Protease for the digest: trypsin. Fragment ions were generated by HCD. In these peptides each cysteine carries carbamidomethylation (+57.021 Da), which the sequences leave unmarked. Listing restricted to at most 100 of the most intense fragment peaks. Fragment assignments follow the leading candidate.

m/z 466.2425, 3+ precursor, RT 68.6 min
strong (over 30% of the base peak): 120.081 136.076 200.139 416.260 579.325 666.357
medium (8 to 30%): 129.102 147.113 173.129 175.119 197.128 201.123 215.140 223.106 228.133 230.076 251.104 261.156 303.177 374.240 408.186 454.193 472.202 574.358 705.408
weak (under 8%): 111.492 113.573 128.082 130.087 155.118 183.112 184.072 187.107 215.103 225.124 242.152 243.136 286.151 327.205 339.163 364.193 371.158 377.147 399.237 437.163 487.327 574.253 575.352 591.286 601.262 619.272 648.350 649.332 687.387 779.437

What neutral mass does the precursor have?
The value is 1395.706 Da, the product of (m/z − 1.00728) and 3.

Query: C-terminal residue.
Lysine, i.e. K.

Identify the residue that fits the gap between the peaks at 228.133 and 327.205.
Taking the difference yields 99.072, in agreement with valine (V), residue mass 99.068.

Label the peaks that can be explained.
m/z 147.113: y1
m/z 261.156: y2
m/z 374.240: y3
m/z 487.327: y4
m/z 574.358: y5
m/z 705.408: y6
m/z 228.133: b2
m/z 327.205: b3
m/z 129.102: y1-H2O
m/z 130.087: y1-NH3
m/z 687.387: y6-H2O
m/z 200.139: a2
m/z 136.076: imm Y

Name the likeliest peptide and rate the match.
NLVDSYMSIINK
Probability: 99%

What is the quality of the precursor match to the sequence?
The expected m/z is 466.2429, making the error -0.8 ppm.

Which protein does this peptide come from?
Dynamin-3 (DNM3, Q9UQ16, Homo sapiens), residues 664 to 675 (shared; other genes: 1).

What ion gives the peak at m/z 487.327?
m/z 487.327 represents y4, namely the last 4 residues (IINK), charge 1+.